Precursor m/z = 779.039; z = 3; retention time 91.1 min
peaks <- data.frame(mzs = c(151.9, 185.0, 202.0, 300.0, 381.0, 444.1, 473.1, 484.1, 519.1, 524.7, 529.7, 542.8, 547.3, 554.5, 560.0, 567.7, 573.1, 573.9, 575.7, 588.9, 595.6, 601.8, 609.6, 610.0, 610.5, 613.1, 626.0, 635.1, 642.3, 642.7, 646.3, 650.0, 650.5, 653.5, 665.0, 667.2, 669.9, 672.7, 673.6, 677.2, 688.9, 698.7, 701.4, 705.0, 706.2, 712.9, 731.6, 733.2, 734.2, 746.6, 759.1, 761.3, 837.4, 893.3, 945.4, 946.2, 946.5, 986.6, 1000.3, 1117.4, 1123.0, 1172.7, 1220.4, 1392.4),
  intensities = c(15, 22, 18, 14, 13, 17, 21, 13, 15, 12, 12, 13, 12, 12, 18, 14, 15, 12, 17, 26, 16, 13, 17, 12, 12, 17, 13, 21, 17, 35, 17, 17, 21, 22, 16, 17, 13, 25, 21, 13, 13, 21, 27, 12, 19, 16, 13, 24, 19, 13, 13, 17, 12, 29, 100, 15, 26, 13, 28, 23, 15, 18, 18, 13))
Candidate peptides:
* AM(+15.99)YPDHPYGVAATPDSVASITR: fairly confident
PTMs: oxidation on M2
Formula: C102H155N27O34S
Calculated monoisotopic mass: 2334.0950 Da
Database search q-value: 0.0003
Observed mass: 2334.095 Da
Residues the ladder does not order: A1-Y8, V10-A11, A12-T13, P14-D15, A18-R22
Assignments: 547.3: y5, 646.3: y6, 733.2: y7, 945.4: y9, 473.1: y9 2+, 1117.4: y11, 672.7: y14 2+, 524.7: b9 2+, 609.6: b11 2+, 946.2: y9 iso1

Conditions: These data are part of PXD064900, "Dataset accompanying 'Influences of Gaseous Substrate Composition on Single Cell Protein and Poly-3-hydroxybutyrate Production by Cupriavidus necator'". The sample comes from Cupriavidus necator H16. The sample: strain: H16 (ATCC 17699); material: cell pellet; medium: defined minimal medium DSM 55 modified. Cleavage enzyme: trypsin. The measurements were made on Orbitrap Fusion Lumos. Fragment m/z values are accurate only to about 0.5.